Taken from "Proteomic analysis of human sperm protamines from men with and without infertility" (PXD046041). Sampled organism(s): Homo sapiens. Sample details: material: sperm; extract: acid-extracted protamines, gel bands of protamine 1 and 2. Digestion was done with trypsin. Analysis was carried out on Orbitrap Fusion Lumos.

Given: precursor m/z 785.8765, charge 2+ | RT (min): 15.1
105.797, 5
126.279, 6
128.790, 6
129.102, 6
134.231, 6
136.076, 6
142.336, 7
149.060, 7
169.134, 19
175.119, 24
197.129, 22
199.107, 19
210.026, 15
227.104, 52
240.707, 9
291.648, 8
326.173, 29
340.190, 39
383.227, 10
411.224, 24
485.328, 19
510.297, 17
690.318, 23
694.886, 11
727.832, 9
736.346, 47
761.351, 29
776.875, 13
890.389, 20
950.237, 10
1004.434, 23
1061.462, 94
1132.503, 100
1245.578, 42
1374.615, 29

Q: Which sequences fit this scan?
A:
1. VPELAGNEAQNSGER [99%]

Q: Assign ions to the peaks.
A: 169.13 is a2 | 175.12 is y1 | 197.13 is b2 | 199.11 is internal-PE-CO | 227.10 is internal-PE | 326.17 is b3 | 340.19 is internal-PEL | 411.22 is internal-PELA | 510.30 is b5 | 690.32 is y6 | 727.83 is y14-NH3++ | 736.35 is y14++ | 761.35 is y7 | 776.88 is prec-H2O++ | 890.39 is y8 | 1004.43 is y9 | 1061.46 is y10 | 1132.50 is y11 | 1245.58 is y12 | 1374.62 is y13

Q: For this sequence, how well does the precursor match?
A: Theoretical m/z 785.8764; mass error +0.1 ppm.

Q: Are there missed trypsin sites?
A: Missed cleavages: none.